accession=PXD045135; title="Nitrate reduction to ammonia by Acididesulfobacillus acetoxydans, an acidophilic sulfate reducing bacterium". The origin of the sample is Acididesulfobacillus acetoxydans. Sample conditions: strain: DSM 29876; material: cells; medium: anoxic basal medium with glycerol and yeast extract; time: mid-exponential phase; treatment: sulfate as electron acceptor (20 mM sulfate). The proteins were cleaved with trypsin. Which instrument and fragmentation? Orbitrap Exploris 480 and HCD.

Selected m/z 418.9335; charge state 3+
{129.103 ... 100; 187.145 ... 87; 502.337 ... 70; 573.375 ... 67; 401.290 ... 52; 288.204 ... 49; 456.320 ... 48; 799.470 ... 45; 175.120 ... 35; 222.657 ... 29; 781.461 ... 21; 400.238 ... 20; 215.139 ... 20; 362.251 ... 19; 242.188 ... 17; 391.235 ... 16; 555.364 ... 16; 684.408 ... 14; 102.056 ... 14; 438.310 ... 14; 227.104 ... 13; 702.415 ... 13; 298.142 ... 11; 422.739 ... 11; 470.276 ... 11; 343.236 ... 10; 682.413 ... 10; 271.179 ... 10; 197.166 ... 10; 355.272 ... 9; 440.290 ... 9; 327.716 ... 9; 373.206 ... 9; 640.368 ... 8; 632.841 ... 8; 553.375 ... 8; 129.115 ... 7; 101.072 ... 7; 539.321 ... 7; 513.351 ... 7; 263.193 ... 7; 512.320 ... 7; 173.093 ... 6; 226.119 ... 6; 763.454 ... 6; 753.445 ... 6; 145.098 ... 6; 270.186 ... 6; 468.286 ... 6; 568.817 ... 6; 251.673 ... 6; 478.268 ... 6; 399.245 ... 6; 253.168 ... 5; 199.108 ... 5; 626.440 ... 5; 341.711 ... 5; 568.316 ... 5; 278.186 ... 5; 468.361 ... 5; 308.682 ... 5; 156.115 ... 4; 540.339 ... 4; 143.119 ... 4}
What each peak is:
E immonium	102.056
R immonium	129.115
int. AT-CO	145.098
int. AT	173.093
y1	175.120
a2	187.145
int. PE-CO	199.108
b2	215.139
int. PE	227.104
int. LK	242.188
y4^2	251.673
y2-NH3	271.179
y5-H2O^2	278.186
y2	288.204
int. PEA	298.142
b6^2	341.711
b3	343.236
int. LKI	355.272
y7-H2O^2	391.235
y7^2	400.238
y3	401.290
b4-H2O	438.310
b4	456.320
int. KIPE	468.286
y4	502.337
y9-NH3^2	512.320
b5	553.375
y5-H2O	555.364
y5	573.375
b6	682.413
y6-H2O	684.408
y6	702.415
b7	753.445
y7-H2O	781.461
y7	799.470
Matches: {"TLKIPEATIIR": "99%"}
Elemental formula: C57H103N15O16
Theoretical neutral mass: 1253.7707 Da
Precursor mass error: +6.3 ppm
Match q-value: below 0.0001
Observed mass: 1253.779 Da
Order not shown by the fragments: T1-L2